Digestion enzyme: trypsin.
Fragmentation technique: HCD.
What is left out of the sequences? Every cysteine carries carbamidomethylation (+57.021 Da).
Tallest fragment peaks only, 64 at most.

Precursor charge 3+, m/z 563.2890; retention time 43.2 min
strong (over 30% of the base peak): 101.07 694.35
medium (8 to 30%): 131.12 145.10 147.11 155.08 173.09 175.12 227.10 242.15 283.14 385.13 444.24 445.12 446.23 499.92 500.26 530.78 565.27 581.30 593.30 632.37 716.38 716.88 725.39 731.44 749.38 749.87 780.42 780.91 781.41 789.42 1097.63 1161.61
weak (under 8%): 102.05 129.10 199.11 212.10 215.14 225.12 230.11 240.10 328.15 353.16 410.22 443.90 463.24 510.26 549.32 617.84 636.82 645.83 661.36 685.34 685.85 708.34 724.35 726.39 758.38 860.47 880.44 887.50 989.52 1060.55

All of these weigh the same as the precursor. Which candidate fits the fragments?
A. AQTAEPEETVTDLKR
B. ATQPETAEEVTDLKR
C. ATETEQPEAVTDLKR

ATQPETAEEVTDLKR, option B.

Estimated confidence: 0.99
Ions assigned: {"y1+": 175.12, "y5+": 632.37, "y6+": 731.44, "y7+": 860.47, "y8+": 989.52, "y9+": 1060.55, "y9++": 530.78, "y10+": 1161.61, "y10++": 581.30, "y11++": 645.83, "y12++": 694.35, "y12+++": 463.24, "y13++": 758.38, "b2+": 173.09, "y11-H2O++": 636.82, "y12-H2O++": 685.34, "y12-NH3++": 685.85, "y13-H2O++": 749.38, "y13-NH3++": 749.87, "b2-H2O+": 155.08, "b3-H2O+": 283.14, "a2+": 145.10, "internal PE-CO": 199.11, "internal TQ-H2O": 212.10, "internal PE": 227.10, "internal TQ": 230.11, "internal PET": 328.15, "imm(Q)": 101.07, "imm(E)": 102.05}